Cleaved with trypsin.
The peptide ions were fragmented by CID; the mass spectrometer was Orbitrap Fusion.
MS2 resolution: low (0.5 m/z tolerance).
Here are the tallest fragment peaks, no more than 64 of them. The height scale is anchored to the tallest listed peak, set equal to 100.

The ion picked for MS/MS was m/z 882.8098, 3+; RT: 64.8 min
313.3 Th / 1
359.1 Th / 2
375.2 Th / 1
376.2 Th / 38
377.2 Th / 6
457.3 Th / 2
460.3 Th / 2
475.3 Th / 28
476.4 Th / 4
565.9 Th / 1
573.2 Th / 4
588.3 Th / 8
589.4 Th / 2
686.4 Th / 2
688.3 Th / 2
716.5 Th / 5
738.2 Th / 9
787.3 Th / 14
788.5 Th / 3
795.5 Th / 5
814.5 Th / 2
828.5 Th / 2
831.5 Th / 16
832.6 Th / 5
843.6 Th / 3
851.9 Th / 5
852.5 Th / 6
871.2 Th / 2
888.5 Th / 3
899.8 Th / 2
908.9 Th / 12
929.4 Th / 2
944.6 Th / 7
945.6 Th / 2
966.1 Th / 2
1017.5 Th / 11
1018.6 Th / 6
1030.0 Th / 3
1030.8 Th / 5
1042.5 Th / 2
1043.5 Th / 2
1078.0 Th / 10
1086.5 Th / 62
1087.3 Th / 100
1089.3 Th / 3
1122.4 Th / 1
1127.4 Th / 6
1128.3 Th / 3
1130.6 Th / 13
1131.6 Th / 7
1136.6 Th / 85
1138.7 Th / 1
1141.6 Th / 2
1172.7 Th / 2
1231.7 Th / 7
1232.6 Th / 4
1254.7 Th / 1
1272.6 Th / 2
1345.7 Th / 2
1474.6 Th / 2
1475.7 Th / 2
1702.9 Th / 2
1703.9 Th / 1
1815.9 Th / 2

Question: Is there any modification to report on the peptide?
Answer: Yes - a TMT 6/10/11-plex tag on the N-terminus and a TMT 6/10/11-plex tag on K19.

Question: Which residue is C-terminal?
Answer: Lysine, i.e. K.

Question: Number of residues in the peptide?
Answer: The peptide has 19 residues.

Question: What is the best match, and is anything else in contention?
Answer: (+229.16)-DDLDVTELTNEDLLDQLVK(+229.16) - high

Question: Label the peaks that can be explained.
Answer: 376.2 (y1), 377.2 (y1 iso1), 460.3 (b2), 475.3 (y2), 476.4 (y2 iso1), 573.2 (b3), 588.3 (y3), 589.4 (y3 iso1), 688.3 (b4), 716.5 (y4), 738.2 (b11^2), 787.3 (b5), 788.5 (b5 iso1), 795.5 (b12^2), 831.5 (y5), 832.6 (y5 iso1), 851.9 (b13^2), 871.2 (y13-H2O^2), 888.5 (b6), 908.9 (b14^2), 944.6 (y6), 945.6 (y6 iso1), 1017.5 (b7), 1018.6 (b7 iso1), 1030.0 (b16^2), 1078.0 (b17-H2O^2 or b17-NH3^2), 1086.5 (b17^2), 1130.6 (b8), 1131.6 (b8 iso1), 1136.6 (b18^2), 1172.7 (y8), 1231.7 (b9), 1232.6 (b9 iso1), 1345.7 (b10), 1474.6 (b11), 1475.7 (b11 iso1), 1702.9 (b13), 1703.9 (b13 iso1), 1815.9 (b14)

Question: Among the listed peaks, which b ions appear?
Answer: b2, b3, b4, b5, b6, b7, b8, b9, b10, b11, b12, b13, b14, b16, b17 and b18.

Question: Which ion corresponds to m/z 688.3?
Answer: m/z 688.3 is labelled b4, which refers to the first 4 residues (DDLD), charge 1+.

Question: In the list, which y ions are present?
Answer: y1, y2, y3, y4, y5, y6 and y8.